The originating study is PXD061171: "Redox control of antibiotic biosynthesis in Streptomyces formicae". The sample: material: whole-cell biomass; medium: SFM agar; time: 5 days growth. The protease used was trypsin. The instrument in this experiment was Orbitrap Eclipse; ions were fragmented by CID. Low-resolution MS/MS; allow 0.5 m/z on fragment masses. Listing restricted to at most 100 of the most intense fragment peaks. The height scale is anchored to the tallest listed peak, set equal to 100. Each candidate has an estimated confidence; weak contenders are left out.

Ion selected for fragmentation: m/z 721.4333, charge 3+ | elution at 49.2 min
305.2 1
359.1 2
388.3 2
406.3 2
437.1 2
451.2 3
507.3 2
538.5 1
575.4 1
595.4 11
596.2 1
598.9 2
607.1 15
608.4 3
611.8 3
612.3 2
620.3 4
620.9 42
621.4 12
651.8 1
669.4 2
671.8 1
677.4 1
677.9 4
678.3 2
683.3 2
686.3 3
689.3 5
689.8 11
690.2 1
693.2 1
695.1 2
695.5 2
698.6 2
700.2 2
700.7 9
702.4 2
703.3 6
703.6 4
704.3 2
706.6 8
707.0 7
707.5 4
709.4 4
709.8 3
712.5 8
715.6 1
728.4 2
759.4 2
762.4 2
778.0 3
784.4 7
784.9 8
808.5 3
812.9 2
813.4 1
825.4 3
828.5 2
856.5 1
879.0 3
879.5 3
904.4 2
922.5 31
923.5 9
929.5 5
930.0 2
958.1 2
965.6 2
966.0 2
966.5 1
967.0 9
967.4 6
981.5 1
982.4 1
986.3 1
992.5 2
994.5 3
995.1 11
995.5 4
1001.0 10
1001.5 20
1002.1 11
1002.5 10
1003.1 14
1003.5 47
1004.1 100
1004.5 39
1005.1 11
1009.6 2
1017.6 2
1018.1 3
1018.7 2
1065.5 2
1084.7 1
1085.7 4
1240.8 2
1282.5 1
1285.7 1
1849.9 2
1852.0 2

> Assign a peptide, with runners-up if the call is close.
[TMTpro]-TTTVTK[TMTpro]PTEGSK[TMTpro]
Assignment confidence: near certain, 99%
Also possible: none found

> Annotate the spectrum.
b6++ (620.9), y6 (922.5), y3 (595.4), y6 isotope (923.5), b9++ (784.4), b4-H2O (689.3), y7++ (677.9), b5 (808.5), y5 (825.4), y11++ (879.0), y1 (451.2), y9++ (778.0), b6-H2O++ (611.8), b1 (406.3), y8++ (728.4), b6 (1240.8), y10++ (828.5), y3 isotope (596.2)